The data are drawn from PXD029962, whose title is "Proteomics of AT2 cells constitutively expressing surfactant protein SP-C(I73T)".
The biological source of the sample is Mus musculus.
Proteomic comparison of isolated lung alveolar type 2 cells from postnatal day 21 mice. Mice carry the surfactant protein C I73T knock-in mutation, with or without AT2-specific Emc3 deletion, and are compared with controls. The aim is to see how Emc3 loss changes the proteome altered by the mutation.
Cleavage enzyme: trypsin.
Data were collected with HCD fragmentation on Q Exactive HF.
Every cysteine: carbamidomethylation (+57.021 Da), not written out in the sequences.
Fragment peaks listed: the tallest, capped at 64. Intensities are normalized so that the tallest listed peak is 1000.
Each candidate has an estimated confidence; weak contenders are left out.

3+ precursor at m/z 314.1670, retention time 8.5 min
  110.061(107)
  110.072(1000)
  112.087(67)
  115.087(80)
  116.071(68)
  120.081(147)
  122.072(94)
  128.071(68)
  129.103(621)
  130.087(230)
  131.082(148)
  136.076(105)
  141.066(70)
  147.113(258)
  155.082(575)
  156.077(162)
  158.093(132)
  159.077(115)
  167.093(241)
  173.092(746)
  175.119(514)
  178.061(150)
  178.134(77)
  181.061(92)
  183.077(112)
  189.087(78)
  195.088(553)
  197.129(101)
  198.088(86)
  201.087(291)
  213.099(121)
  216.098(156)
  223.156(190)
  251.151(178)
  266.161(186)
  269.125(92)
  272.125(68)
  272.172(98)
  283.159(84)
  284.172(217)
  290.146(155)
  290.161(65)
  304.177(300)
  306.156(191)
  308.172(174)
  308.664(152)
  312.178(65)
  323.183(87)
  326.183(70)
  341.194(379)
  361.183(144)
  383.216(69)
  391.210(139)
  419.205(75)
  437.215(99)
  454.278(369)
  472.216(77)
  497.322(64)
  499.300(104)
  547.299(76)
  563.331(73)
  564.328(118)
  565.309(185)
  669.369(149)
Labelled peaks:
ion	m/z
immonium H	110.07
y1-H2O	129.10
y1-NH3	130.09
y1	147.11
a2	173.09
b2-H2O	183.08
b2	201.09
y2-H2O	266.16
b3	272.13
y5-NH3++	283.16
y2	284.17
internal LGH	308.17
y3-H2O	323.18
y6-H2O++	326.18
y3	341.19
y4	454.28
y5-NH3	565.31
y6	669.37
Call: AEASQLGHK [99%]
Mods: none; Chemical formula: C39H65N13O14; Precursor mass error: +1.9 ppm; Intensity explained: 44%; Bond coverage: 6 of 8; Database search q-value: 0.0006; Protein's organism: Mus musculus; Precursor neutral mass: 939.479 Da; Stretches of unproven order: A1-E2, S4-Q5